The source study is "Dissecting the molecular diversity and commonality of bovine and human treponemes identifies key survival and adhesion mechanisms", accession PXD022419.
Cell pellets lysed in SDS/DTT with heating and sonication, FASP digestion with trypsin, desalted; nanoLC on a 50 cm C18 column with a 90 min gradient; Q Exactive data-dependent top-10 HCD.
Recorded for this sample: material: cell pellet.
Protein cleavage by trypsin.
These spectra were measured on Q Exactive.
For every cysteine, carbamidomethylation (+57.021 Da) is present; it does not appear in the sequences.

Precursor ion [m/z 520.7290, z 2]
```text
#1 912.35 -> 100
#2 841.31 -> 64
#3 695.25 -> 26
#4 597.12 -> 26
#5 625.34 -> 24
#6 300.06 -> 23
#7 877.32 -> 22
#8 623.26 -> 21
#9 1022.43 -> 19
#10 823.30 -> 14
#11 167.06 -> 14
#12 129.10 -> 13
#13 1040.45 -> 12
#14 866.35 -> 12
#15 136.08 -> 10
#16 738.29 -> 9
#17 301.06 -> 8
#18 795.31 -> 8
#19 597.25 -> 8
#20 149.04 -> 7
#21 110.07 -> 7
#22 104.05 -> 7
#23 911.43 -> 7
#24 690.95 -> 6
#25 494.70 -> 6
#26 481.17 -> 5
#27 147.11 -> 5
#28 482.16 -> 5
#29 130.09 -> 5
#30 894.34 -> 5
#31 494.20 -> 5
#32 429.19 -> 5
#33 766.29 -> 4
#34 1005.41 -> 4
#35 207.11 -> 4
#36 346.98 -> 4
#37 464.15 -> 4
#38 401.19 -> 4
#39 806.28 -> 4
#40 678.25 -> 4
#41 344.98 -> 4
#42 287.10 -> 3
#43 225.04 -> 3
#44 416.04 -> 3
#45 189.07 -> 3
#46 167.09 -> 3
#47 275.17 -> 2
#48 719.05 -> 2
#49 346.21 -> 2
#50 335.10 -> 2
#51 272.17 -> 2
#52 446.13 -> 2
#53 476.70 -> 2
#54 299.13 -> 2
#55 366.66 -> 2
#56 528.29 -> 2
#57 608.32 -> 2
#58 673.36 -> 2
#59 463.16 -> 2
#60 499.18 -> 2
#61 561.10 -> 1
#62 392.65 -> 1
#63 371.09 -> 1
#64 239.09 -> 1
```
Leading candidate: AYGHIDAGAK + a calcium ion in place of two protons (+37.947 Da) (site open)
Reliability: 90%
Lower-ranked matches: n/a
Observed mass: 1039.443 Da
Matched peaks: 695.25 b6, 823.30 b8, 129.10 y1-H2O, 1040.45 precursor, 866.35 a9, 136.08 imm Y, 738.29 a7, 795.31 a8, 110.07 imm H, 481.17 y5-H2O, 147.11 y1, 482.16 y5-NH3, 130.09 y1-NH3, 894.34 b9, 429.19 b4, 766.29 b7, 207.11 a2, 401.19 a4, 275.17 y3, 346.21 y4, 476.70 y9-NH3²⁺, 366.66 y7-NH3²⁺, 499.18 y5